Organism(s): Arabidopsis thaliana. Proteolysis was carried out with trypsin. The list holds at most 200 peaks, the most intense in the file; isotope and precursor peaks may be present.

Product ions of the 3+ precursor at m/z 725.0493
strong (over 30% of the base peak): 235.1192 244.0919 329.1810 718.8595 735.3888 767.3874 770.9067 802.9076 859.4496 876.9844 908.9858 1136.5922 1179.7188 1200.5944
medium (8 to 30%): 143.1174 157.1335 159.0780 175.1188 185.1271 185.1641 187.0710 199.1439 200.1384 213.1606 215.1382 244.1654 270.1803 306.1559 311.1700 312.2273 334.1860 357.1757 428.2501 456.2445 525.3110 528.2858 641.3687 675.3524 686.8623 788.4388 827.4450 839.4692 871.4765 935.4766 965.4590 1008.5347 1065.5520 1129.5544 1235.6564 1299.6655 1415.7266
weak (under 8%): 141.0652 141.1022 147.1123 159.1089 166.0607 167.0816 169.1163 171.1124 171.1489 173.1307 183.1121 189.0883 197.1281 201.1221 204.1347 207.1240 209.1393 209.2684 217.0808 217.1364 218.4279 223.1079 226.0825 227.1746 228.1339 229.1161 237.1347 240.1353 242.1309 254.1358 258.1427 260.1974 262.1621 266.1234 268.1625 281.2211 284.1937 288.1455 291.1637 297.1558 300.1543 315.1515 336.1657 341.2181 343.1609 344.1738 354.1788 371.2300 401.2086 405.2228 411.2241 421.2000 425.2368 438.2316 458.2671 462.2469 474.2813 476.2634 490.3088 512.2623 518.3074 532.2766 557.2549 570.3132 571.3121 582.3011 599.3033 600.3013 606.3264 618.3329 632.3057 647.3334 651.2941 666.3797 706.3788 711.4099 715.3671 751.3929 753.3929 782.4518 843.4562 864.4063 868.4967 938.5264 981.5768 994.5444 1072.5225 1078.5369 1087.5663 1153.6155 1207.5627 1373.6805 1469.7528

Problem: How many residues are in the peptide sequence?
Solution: Its length is 21 residues.

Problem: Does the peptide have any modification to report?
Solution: Yes, oxidation on M14.

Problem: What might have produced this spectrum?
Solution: GEGIVIAPHVAGHM(+15.99)LGGSIWR
Est. probability: 99%

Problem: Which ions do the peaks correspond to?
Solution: 767.3874 = y14++, 908.9858 = y17++, 802.9076 = y15++, 735.3888 = y14-CH4SO++, 859.4496 = y16++, 1136.5922 = y11-CH4SO, 244.0919 = b3, 1200.5944 = y11, 718.8595 = y13++, 329.1810 = y6-H2O++, 876.9844 = y17-CH4SO++, 235.1192 = internal PH, 770.9067 = y15-CH4SO++, 187.0710 = b2, 1065.5520 = y10-CH4SO, 357.1757 = b4, 788.4388 = y7, 686.8623 = y13-CH4SO++, 1299.6655 = y12, 1235.6564 = y12-CH4SO, 143.1174 = internal GI-CO, 675.3524 = y6, 1129.5544 = y10, 827.4450 = y16-CH4SO++, 428.2501 = a5, 159.0780 = a2, 871.4765 = y8-CH4SO, 157.1335 = internal IA-CO, 175.1188 = y1, 185.1641 = internal IV-CO, 935.4766 = y8, 213.1606 = internal IV, 270.1803 = internal GIV, 306.1559 = internal APH, 1008.5347 = y9-CH4SO, 334.1860 = internal PHV, 456.2445 = b5, 185.1271 = internal IA, 300.1543 = internal EGI, 618.3329 = y5, 405.2228 = internal APHV, 228.1339 = internal VAG, 171.1124 = internal GI, 599.3033 = internal PHVAGH, 237.1347 = internal HV, 201.1221 = internal SI, 266.1234 = internal AGH, 284.1937 = internal VIA, 209.1393 = internal HV-CO, 183.1121 = internal SI-H2O, 1072.5225 = y9, 207.1240 = internal PH-CO, 344.1738 = y2-NH3, 240.1353 = internal GSI-H2O, 462.2469 = internal PHVAG, 438.2316 = b5-H2O, 258.1427 = internal GSI, 474.2813 = y3, 226.0825 = b3-H2O, 600.3013 = internal PHVAGH isotope